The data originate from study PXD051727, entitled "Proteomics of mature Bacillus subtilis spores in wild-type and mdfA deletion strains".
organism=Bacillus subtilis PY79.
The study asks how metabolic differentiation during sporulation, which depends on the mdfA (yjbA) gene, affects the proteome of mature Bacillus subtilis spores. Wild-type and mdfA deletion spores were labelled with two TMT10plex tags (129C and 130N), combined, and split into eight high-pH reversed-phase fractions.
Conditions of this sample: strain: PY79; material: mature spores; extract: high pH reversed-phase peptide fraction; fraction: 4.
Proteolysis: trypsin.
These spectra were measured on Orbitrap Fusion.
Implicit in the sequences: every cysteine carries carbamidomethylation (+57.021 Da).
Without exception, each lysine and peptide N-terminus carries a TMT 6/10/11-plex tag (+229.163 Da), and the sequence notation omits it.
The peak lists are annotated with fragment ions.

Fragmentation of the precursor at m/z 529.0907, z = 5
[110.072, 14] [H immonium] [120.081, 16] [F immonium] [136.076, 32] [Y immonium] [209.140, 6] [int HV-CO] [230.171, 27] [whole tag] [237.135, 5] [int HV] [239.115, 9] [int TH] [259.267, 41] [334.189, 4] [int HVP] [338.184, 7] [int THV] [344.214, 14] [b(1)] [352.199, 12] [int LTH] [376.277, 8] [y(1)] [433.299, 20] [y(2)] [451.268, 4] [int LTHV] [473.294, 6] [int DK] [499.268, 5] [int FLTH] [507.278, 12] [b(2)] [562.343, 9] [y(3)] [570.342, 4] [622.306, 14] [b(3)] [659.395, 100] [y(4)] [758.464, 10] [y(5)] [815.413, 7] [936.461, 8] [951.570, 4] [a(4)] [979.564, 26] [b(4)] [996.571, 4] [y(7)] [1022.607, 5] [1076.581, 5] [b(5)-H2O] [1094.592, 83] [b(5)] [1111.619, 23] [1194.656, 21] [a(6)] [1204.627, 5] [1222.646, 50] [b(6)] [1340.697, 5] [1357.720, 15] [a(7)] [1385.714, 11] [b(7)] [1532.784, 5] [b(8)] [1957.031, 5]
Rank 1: NYDKDQYFLTHVPEGK, 99%
Modified residues: only the fixed ones
Molecular formula: C113[13C]12H188N25[15N]3O34
Calculated mass: 2640.4156 Da
Precursor mass error: +0.6 ppm
Intensity explained: 84%
Bonds covered: 14 of 15
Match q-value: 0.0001
Organism: Bacillus subtilis